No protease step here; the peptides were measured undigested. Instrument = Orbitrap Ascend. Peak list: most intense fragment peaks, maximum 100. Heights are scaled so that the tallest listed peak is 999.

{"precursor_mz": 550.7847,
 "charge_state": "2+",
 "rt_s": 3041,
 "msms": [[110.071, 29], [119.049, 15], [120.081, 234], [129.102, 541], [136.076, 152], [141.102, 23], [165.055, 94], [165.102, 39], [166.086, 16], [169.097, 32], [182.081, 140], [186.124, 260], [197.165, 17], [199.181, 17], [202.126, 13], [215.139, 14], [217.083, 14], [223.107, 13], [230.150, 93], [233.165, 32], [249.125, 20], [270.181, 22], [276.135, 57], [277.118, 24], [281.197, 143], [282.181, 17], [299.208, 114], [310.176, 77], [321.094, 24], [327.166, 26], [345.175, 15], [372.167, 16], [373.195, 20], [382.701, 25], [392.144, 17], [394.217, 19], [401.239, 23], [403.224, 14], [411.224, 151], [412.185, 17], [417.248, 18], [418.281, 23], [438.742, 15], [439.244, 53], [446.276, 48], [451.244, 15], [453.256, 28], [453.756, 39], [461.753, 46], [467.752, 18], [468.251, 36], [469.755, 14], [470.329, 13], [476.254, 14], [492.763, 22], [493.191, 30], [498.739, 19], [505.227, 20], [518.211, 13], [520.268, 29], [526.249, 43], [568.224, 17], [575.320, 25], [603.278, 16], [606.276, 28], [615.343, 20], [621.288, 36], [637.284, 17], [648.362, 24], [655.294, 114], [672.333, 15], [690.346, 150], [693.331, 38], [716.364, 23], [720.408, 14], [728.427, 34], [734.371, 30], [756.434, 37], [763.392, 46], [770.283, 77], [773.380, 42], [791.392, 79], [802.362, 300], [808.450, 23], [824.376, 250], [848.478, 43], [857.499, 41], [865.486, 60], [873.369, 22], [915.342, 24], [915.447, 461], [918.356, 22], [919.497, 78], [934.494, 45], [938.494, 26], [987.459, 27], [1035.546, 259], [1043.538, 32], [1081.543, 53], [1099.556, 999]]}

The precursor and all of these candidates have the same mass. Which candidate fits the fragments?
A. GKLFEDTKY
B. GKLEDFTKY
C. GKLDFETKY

A, GKLFEDTKY. Matches among the b and y ions: 15 for A, 11 for B and 11 for C.

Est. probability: 0.99
Annotated peaks: 120.081 Imm-F, 136.076 Imm-Y, 169.097 b2-NH3, 182.081 y1, 186.124 b2, 217.083 internal DT, 230.150 internal TK, 249.125 internal FE-CO, 277.118 internal FE, 281.197 b3-H2O, 282.181 b3-NH3, 299.208 b3, 310.176 y2, 327.166 internal DTK-H2O, 345.175 internal DTK, 392.144 internal FED, 411.224 y3, 418.281 a4, 446.276 b4, 451.244 b8-H2O²⁺, 493.191 internal FEDT, 505.227 internal LFED, 526.249 y4, 575.320 b5, 637.284 y5-H2O, 655.294 y5, 672.333 b6-H2O, 690.346 b6, 773.380 b7-H2O, 791.392 b7, 802.362 y6, 915.447 y7, 919.497 b8, 1043.538 y8